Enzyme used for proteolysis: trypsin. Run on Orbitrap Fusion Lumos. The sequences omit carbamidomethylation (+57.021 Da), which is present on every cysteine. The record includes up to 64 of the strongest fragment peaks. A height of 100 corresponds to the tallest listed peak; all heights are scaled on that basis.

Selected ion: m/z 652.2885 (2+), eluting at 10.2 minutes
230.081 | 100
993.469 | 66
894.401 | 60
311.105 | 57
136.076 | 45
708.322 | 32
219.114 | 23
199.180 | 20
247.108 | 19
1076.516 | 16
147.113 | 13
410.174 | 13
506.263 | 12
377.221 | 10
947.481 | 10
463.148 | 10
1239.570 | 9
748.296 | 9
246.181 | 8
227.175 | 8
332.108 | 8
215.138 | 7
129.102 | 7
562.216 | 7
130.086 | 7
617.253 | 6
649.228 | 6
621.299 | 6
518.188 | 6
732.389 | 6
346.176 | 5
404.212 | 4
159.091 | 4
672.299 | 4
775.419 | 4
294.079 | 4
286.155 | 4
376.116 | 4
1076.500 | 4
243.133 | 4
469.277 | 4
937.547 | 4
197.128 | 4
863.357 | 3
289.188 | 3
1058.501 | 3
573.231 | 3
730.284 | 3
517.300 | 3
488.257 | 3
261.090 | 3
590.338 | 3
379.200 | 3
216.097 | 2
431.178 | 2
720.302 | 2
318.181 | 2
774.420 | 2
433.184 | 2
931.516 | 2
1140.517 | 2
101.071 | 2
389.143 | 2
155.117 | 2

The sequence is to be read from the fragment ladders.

The precursor's neutral mass is 1302.562 Da, given m/z 652.2885 and charge 2+.

Series: y; read from: C-terminus; start: water plus a proton (19.018):
y1 147.113: +128.095 = K
y2 246.181: +99.068 = V
y3 377.221: +131.040 = M
y4 506.263: +129.042 = E
y6 708.322: +202.059 = possibly A + M, or D + S (order not shown)
y7 894.401: +186.079 = W
y8 993.469: +99.068 = V
Whole peptide (MH+) minus the last y ion: 310.10 = possibly M(+15.99) + Y (order not shown)

b series, N-terminal end first, starting from the mass of a proton (1.007):
b2 311.105: +310.098 = possibly M(+15.99) + Y (order not shown)
b3 410.174: +99.069 = V

So far the sequence reads <gap 310.098>VW<gap 202.059>EMVK, with masses in place of the unread parts.

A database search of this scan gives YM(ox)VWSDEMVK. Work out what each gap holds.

The gap of 310.098 is YM(ox), calculated 310.099.
The gap of 202.059 is SD, calculated 202.059.
The peptide's calculated mass is 1302.562 Da.

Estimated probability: 99%
Explained peaks: y1-18 (129.10); y1-17 (130.09); imm(Y) (136.08); y1 (147.11); imm(W) (159.09); y2 (246.18); b2-64 (247.11); internal EM (261.09); internal VW (286.16); b2 (311.11); internal SDE (332.11); b3-64 (346.18); internal DEM (376.12); y3 (377.22); internal WSD (389.14); b3 (410.17); internal SDEM (463.15); y4-18 (488.26); y4 (506.26); internal WSDE (518.19); y6 (708.32); b7-64 (863.36); y7 (894.40); y8 (993.47); y9-64 (1076.50)